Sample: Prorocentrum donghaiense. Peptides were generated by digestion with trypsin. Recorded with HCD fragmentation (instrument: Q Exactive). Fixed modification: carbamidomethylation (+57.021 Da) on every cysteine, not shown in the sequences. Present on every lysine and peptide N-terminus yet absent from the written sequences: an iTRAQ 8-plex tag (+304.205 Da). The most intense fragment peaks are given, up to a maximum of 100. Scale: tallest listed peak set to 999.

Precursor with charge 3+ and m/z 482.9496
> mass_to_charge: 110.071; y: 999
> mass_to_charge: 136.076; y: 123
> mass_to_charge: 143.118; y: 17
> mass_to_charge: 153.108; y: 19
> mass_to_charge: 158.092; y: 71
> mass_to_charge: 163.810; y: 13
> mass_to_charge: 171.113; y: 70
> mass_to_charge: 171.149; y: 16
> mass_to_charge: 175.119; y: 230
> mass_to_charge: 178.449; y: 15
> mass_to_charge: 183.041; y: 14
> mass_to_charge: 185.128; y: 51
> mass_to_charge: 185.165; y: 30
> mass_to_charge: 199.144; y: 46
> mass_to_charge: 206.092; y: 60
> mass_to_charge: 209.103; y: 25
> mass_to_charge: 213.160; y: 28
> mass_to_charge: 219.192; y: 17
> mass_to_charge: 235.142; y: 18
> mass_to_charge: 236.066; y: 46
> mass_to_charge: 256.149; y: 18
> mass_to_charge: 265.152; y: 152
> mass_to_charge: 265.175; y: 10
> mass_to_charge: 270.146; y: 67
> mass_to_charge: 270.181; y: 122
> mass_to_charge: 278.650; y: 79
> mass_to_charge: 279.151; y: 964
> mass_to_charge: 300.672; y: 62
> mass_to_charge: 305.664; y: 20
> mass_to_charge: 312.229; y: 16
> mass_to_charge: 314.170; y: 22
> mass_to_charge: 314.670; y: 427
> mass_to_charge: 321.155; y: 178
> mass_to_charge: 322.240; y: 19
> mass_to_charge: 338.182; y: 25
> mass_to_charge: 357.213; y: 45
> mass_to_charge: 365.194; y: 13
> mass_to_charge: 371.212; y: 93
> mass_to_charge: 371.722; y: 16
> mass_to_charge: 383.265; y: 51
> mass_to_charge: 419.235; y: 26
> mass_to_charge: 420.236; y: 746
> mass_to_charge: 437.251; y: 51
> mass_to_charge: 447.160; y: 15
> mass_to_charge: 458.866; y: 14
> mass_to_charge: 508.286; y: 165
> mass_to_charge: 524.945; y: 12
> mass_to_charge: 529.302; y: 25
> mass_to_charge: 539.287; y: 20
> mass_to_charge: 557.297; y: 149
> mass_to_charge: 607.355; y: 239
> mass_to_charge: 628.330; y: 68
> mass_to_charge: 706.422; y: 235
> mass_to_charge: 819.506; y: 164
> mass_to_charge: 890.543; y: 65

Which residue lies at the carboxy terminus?
R = arginine.

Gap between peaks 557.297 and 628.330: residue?
Peak-to-peak difference 71.033; matches alanine (A), residue mass 71.037.

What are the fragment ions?
| m/z | ion |
|---|---|
| 175.119 | y1 +R |
| 338.182 | y2 +Y |
| 437.251 | y3 +V |
| 508.286 | y4 +A |
| 607.355 | y5 +V |
| 706.422 | y6 +V |
| 819.506 | y7 +L |
| 890.543 | y8 +A |
| 420.236 | b1 +D |
| 557.297 | b2 +H |
| 279.151 | b2++ |
| 628.330 | b3 +A |
| 314.670 | b3++ |
| 371.212 | b4++ +L |
| 158.092 | y1-NH3 |
| 321.155 | y2-NH3 |
| 539.287 | b2-H2O |
| 270.146 | b2-H2O++ |
| 305.664 | b3-H2O++ |
| 529.302 | a2 |
| 143.118 | int VA-CO |
| 171.113 | int VA |
| 171.149 | int VV-CO |
| 185.128 | int AL |
| 185.165 | int LV-CO |
| 199.144 | int VV |
| 209.103 | int HA |
| 213.160 | int LV |
| 270.181 | int VVA |
| 312.229 | int LVV |
| 383.265 | int ALVV |
| 110.071 | H immonium |
| 136.076 | Y immonium |

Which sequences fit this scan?
DHALVVAVYR (prob. 0.99)

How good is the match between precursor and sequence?
m/z (calc) = 482.9505; error = -1.9 ppm.